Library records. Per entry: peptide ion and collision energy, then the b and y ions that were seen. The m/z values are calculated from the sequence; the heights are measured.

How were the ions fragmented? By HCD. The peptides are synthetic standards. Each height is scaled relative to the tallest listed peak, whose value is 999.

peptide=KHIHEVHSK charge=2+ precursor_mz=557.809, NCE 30
234.145	112	y2
266.161	138	b2
371.204	80	y3
379.245	98	b3
484.757	231	b8++
493.762	999	y8++
736.374	362	y6
849.458	352	y7
881.474	89	b7
986.517	97	y8

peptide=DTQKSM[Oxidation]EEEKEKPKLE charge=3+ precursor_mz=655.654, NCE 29
148.060	956	y1
217.082	480	b2
261.145	579	y2
436.266	341	y7++
486.292	621	y4
500.787	380	y8++
560.267	116	b5
565.309	188	y9++
614.387	149	y5
676.288	178	b11++
740.335	116	b12++
743.430	333	y6
746.864	999	y12++
810.911	872	y13++
852.909	387	b14++
871.525	215	y7
874.940	367	y14++

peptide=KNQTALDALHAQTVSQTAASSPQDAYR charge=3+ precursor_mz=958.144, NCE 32
175.119	164	y1
371.204	77	b3
409.219	365	y3
543.289	66	b5
546.793	185	b10++
582.312	146	b11++
646.341	160	b12++
696.865	135	b13++
746.399	88	b14++
749.358	334	y6
771.400	129	b7
789.915	75	b15++
836.390	209	y7
842.437	75	b8
853.945	71	b16++
923.422	421	y8
955.521	143	b9
959.456	999	y18++
975.506	56	b19++
994.459	446	y9
1065.496	384	y10
1092.580	90	b10
1163.617	117	b11
1165.572	54	y22++
1166.544	372	y11
1251.615	69	y24++
1294.602	109	y12
1381.634	457	y13
1480.703	87	y14
1581.750	74	y15